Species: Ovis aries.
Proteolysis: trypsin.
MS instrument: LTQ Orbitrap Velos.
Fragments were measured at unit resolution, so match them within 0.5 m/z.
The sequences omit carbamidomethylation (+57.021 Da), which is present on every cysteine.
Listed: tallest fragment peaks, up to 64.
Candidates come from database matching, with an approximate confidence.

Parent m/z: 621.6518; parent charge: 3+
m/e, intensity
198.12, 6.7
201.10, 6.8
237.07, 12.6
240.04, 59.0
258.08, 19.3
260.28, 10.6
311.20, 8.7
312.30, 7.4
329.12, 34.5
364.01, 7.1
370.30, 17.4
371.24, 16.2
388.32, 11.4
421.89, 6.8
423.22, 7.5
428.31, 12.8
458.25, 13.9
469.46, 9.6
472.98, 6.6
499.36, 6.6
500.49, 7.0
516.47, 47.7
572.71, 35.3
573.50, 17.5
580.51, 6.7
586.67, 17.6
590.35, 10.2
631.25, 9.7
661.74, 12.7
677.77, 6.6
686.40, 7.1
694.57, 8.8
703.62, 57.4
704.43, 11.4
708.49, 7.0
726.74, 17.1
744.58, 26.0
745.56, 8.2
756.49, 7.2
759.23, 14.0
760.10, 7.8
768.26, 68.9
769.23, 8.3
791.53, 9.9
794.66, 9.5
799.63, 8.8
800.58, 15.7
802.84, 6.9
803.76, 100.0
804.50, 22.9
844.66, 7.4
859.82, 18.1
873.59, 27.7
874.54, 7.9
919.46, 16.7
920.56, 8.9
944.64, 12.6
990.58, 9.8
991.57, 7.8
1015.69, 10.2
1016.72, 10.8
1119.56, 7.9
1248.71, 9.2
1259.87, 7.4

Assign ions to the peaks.
260.28 y_2
388.32 y_3
516.47 y_4
744.58 y_6
873.59 y_7
944.64 y_8
472.98 y_8^2+
1015.69 y_9
572.71 y_10^2+
703.62 y_12^2+
469.46 y_12^3+
768.26 y_13^2+
803.76 y_14^2+
258.08 b_2
329.12 b_3
458.25 b_4
919.46 b_8
990.58 b_9
1119.56 b_10
1248.71 b_11
370.30 y_3-H2O
694.57 y_12-H2O^2+
794.66 y_14-H2O^2+
311.20 b_3-H2O
745.56 y_6 M+1
874.54 y_7 M+1
920.56 b_8 M+1
991.57 b_9 M+1

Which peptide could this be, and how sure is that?
#1 [Acetyl]-SQAEFDKAAEEVKQLK | confident

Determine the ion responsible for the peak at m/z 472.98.
Ion y_8^2+ is the peak at m/z 472.98: the last 8 residues (AEEVKQLK), charge 2+.

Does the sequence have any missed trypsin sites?
2, after K7 and K13.

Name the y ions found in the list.
y2, y3, y4, y6, y7, y8, y9, y10, y12, y13 and y14.

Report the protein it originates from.
Acyl-CoA-binding protein (JEQ12_009677, A0A6P3E1H6), residues 2 to 17.